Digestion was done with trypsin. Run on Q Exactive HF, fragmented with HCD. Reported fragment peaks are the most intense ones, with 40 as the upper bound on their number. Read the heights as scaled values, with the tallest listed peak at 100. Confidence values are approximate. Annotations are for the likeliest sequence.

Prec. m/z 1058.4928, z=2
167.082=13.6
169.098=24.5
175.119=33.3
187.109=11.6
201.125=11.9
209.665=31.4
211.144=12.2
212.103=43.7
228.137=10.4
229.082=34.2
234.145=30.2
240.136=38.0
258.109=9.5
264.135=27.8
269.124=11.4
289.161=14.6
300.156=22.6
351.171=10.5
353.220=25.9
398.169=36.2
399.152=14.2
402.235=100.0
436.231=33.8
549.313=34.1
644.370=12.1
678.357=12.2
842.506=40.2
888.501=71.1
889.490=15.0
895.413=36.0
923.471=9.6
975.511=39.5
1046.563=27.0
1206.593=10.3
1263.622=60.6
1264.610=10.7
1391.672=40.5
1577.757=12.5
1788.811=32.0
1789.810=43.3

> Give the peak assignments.
175.119 (y1); 289.161 (y2); 436.231 (y3); 549.313 (y4); 678.357 (y5); 888.501 (y7); 1046.563 (y9); 1206.593 (y10); 1263.622 (y11); 1391.672 (y12); 229.082 (b2); 300.156 (a3); 211.144 (int(PL)); 212.103 (int(PN)); 258.109 (int(EQ)); 269.124 (int(PNG)); 398.169 (int(PNGE))

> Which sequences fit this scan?
[Acetyl]-ADVPNGEQGC[Carbamidomethyl]ASPLELFNR
Posterior probability: 99%

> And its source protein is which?
Tryptophan--tRNA ligase, cytoplasmic (WARS1, A0ABI7XNA1), residues 2 to 20.

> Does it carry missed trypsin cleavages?
No.